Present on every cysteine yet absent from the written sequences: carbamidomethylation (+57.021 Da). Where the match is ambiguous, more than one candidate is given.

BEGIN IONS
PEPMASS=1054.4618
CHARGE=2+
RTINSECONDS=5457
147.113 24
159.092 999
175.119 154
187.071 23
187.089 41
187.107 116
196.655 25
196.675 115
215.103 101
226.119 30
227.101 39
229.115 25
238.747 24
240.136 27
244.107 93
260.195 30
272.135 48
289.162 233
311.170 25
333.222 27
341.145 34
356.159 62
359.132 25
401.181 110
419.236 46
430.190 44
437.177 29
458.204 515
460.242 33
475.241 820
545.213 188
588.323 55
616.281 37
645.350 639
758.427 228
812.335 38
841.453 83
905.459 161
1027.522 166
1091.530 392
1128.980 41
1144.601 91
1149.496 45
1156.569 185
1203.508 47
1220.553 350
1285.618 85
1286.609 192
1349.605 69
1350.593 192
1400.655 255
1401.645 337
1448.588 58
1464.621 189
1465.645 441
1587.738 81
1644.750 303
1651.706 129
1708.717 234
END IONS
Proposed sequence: DVWGWDEEGEM(+15.99)IGIWNR, 99%
Mods: oxidation on M11
Elemental formula: C94H130N24O30S
Calculated mass: 2106.9105 Da
Precursor mass error: -0.7 ppm
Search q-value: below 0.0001
Source protein: FAD/NAD(P)-binding domain-containing protein (SMACR_05687, A0A8S8ZW16)
Location: 608-624
Species: Sordaria macrospora
Precursor neutral mass: 2106.909 Da
What each peak is: 159.09 immonium W; 475.24 y3; 645.35 y5; 458.20 b4; 1091.53 y9; 1220.55 y10; 289.16 y2; 758.43 y6; 1464.62 y12; 545.21 internal-WGWD; 1156.57 y10-CH4SO; 905.46 y7; 175.12 y1; 187.11 a2; 401.18 b3; 215.10 b2; 244.11 internal-WG; 1285.62 y11-CH4SO; 1349.61 y11; 588.32 y4; 272.14 y2-NH3; 430.19 internal-WGW; 359.13 internal-GWD; 187.07 internal-EG

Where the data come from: The specimen is from Sordaria macrospora. Sample conditions: strain: R19027 (wild type); genotype: wild type; genome: PRJNA391581; material: mycelium; time: 7 days; medium: BMM liquid medium; method: trypsin digestion, pH 8. Proteins were digested with trypsin.